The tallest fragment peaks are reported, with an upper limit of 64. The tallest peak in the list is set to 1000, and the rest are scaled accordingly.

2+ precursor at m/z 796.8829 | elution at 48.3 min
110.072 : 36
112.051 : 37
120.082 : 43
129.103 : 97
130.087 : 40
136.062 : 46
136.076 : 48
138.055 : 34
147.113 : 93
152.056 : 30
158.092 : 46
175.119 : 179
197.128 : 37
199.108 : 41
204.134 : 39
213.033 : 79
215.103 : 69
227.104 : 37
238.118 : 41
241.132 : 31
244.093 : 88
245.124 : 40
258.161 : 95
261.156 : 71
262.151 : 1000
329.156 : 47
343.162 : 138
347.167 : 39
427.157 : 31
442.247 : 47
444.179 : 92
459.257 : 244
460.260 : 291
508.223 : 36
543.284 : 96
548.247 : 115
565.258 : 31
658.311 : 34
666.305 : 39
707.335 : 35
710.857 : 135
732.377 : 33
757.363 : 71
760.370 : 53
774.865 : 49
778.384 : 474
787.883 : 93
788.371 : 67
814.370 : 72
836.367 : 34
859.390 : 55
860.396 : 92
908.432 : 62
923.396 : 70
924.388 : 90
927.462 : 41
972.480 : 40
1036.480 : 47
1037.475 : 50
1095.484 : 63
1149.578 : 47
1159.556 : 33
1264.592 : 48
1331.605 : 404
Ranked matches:
  GDRDQLELTTSDSR [confident]
Modified residues: none | Chemical formula: C62H105N21O28 | Calculated mass: 1591.7438 Da | Explained intensity: 43% | Cleavages seen: 9 of 13 | Source protein: Basement membrane proteoglycan (unc-52, Q06561) | Organism: Caenorhabditis elegans | Measured neutral mass: 1591.751 Da
Peak identities: 158.092 [y1-NH3], 175.119 [y1], 244.093 [internal DQ], 245.124 [y2-NH3], 262.151 [y2], 329.156 [b3], 427.157 [b4-NH3], 444.179 [b4], 565.258 [y5], 666.305 [y6], 710.857 [y12²⁺], 787.883 [parent-H2O²⁺], 788.371 [parent-NH3²⁺], 814.370 [b7], 908.432 [y8], 927.462 [b8], 1149.578 [y10], 1264.592 [y11], 1331.605 [b12]

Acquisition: Organisms in this study: Caenorhabditis elegans and Homo sapiens. Protease used: trypsin. Fragmentation: HCD; instrument: Q Exactive HF.